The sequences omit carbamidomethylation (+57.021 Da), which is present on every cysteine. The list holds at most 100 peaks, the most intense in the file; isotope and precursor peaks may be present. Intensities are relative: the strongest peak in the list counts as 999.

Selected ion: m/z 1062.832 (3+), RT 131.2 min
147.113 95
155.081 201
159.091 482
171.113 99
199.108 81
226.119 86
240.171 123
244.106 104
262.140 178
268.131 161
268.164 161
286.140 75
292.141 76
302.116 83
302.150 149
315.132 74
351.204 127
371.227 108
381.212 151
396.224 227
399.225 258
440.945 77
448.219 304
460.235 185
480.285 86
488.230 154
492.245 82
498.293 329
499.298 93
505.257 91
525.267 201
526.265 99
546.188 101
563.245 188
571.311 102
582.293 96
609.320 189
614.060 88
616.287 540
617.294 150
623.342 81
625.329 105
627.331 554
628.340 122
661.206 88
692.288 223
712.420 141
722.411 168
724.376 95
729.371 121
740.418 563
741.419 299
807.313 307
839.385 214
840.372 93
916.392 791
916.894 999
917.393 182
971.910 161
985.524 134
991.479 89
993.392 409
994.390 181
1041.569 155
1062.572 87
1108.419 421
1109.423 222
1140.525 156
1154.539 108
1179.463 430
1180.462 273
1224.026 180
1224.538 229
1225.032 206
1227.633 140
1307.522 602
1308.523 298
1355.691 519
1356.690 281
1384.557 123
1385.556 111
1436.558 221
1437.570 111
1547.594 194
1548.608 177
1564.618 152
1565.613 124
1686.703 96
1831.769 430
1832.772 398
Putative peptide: PTSLVELPFGWQPGIQEGAADWDEDWDK 99%
Calculated mass: 3185.4618 Da | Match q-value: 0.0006 | Observed mass: 3185.474 Da | Residues whose order the peaks leave open: P1-T2, P8-G10, P13-I15, G18-A19
Assignments: y1 (147.113), y2 (262.140), y3 (448.219), y4 (563.245), y5 (692.288), y6 (807.313), y7 (993.392), y8 (1108.419), y9 (1179.463), y11 (1307.522), y12 (1436.558), y13 (1564.618), y16 (1831.769), y16²⁺ (916.392), y21²⁺ (1224.026), b2 (199.108), b3 (286.140), b4 (399.225), b5 (498.293), b6 (627.331), b7 (740.418), b10 (1041.569), b11 (1227.633), b12 (1355.691), y13-NH3 (1547.594), y17-NH3²⁺ (971.910), b3-H2O (268.131), b4-H2O (381.212), b5-H2O (480.285), b6-H2O (609.320), b7-H2O (722.411), a2 (171.113), a4 (371.227), a7 (712.420), internal-PG (155.081), internal-QP (226.119), internal-GW (244.106), internal-PGI (268.164), internal-DW (302.116), internal-PFG (302.150), internal-QEG (315.132), internal-QPGI (396.224), internal-PFGW (488.230), internal-PGIQE (525.267), internal-PFGWQ (616.287), W immonium (159.091), b5+i (499.298), internal-PGIQE+i (526.265), internal-PFGWQ+i (617.294), b6+i (628.340), b7+i (741.419), y16²⁺+i (916.894), y16²⁺+2i (917.393), y7+i (994.390), y8+i (1109.423), y9+i (1180.462), y21²⁺+i (1224.538), y21²⁺+2i (1225.032), y11+i (1308.523), b12+i (1356.690), y12+i (1437.570), y13-NH3+i (1548.608), y13+i (1565.613), y16+i (1832.772)

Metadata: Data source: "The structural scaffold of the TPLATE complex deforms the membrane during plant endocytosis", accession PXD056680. Sample source (organism): Arabidopsis thaliana. Purified TPLATE complex crosslinked with DSSO in solution, reduced, alkylated, Trypsin/LysC digested; nanoLC on 50 cm μPAC C18 column, Orbitrap Fusion Lumos data-dependent acquisition with stepped HCD. The proteins underwent trypsin digestion.